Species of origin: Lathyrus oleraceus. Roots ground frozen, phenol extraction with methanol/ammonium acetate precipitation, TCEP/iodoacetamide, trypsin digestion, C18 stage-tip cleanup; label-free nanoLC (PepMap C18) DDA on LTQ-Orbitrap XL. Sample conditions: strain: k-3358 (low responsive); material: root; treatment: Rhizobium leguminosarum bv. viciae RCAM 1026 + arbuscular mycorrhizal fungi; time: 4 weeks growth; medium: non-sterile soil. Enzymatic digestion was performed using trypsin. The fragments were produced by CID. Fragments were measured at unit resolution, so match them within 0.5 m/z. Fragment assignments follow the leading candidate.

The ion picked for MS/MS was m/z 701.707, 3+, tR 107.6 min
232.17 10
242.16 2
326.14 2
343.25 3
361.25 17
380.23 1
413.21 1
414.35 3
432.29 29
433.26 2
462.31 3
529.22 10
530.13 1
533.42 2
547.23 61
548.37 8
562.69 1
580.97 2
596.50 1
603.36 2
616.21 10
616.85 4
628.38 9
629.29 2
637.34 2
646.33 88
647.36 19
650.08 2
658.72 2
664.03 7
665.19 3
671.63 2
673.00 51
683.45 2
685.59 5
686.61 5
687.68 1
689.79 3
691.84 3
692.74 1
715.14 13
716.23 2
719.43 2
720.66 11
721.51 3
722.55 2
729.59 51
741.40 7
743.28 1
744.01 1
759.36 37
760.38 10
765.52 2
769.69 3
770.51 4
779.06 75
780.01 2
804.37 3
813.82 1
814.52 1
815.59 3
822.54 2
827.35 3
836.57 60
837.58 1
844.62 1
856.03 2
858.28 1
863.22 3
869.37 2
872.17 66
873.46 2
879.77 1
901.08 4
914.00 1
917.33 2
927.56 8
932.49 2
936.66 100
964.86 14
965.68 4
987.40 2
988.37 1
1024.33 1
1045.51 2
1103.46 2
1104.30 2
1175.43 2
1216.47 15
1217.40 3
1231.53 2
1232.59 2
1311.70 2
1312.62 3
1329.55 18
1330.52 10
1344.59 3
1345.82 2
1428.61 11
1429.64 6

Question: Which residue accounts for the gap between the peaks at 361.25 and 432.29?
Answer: Taking the difference yields 71.04, in agreement with alanine (A), residue mass 71.04.

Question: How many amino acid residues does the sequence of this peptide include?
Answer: Peptide length = 20 residues.

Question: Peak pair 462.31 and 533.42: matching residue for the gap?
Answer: They sit 71.11 apart, and that matches alanine (A) (residue mass 71.04).

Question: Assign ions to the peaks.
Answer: b18++ 936.66, y6+ 646.33, b15++ 779.06, b17++ 872.17, y5+ 547.23, b16++ 836.57, b14++ 729.59, b13++ 673.00, y7+ 759.36, y4+ 432.29, y6+ isotope 647.36, y3+ 361.25, b19++ 964.86, b14-H2O++ 720.66, y7+ isotope 760.38, b12++ 616.21, y2+ 232.17, y5-H2O+ 529.22, y6-H2O+ 628.38, b18-H2O++ 927.56, y5+ isotope 548.37, b13+ 1344.59, y3-H2O+ 343.25, b4+ 462.31, y4+ isotope 433.26, b11++ 580.97, b5+ 533.42, y5-H2O+ isotope 530.13

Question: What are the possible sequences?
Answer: KYGLAADNVLDALLVDAEGR - 0.99

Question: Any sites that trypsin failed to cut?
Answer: Cleavage did not occur after K1; the total is 1.

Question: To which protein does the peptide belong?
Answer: FAD-binding PCMH-type domain-containing protein (KIW84_063536, A0A9D4W9T6, Pisum sativum), residues 199 to 218.